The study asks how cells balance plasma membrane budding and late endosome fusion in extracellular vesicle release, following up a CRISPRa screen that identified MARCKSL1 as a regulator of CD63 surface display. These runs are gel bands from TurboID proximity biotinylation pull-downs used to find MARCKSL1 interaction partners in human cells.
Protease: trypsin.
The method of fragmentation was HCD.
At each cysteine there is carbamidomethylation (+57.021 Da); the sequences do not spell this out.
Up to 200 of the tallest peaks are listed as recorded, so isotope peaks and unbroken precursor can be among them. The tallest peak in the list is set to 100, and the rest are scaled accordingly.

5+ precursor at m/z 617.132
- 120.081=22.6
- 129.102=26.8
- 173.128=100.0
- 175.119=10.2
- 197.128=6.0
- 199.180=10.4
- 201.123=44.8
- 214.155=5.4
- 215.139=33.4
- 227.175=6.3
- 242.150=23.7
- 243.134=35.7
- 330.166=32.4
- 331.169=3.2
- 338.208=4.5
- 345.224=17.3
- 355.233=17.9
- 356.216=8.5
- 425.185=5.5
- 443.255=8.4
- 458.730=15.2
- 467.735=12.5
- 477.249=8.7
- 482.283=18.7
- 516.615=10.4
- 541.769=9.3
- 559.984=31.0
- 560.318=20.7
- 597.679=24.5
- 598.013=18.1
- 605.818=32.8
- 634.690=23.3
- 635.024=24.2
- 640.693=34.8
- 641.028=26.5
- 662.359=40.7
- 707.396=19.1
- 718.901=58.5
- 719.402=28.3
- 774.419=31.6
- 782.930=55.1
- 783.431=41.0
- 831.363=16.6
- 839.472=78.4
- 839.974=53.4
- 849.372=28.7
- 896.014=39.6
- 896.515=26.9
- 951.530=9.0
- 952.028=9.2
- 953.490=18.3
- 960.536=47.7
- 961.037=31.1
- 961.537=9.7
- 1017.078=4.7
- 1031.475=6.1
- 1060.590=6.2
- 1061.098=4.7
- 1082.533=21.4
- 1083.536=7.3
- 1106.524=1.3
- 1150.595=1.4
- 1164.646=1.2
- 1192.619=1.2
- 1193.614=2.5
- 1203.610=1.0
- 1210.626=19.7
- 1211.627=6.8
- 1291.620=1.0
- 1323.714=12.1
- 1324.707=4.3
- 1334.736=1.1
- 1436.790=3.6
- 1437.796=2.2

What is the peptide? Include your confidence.
ANKEFGDSLSLEILQIIKESQQQHGLR (confidence 99%)

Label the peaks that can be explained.
mz,ion
173.128,int SL-CO
839.472,y(14) 2+
718.901,y(12) 2+
782.930,y(13) 2+
839.974,y(14) 2+ isotope
960.536,y(16) 2+
201.123,int SL
783.431,y(13) 2+ isotope
662.359,y(11) 2+
896.014,y(15) 2+
243.134,int LE
640.693,y(16) 3+
215.139,int LE-CO
605.818,y(10) 2+
330.166,int SLE
774.419,y(13)-NH3 2+
961.037,y(16) 2+ isotope
559.984,y(14) 3+
849.372,b(8)
719.402,y(12) 2+ isotope
896.515,y(15) 2+ isotope
641.028,y(16) 3+ isotope
597.679,y(15) 3+
242.150,int LQ
120.081,F immonium
1082.533,y(9)
560.318,y(14) 3+ isotope
1210.626,y(10)
707.396,y(18) 3+
482.283,y(4)
953.490,y(8)
598.013,y(15) 3+ isotope
355.233,int ILQ
345.224,y(3)
831.363,b(8)-H2O
1323.714,y(11)
199.180,int IL-CO
175.119,y(1)
961.537,y(16) 2+ 2nd isotope
541.769,y(9) 2+
952.028,y(16)-H2O 2+ isotope
951.530,y(16)-H2O 2+
477.249,y(8) 2+
356.216,int LEI
1083.536,y(9) isotope
1211.627,y(10) isotope
227.175,int IL
1060.590,y(18) 2+
1031.475,b(10)-H2O
214.155,int LQ-CO
1061.098,y(18) 2+ isotope
1017.078,y(17) 2+
338.208,int LEI-H2O
1324.707,y(11) isotope
1436.790,y(12)
331.169,int SLE isotope
1437.796,y(12) isotope
1192.619,y(10)-H2O
1291.620,b(12)

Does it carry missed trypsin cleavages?
2 skipped, after K3 and K18.

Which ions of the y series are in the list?
y1, y3, y4, y8, y9, y10, y11, y12, y13, y14, y15, y16, y17 and y18.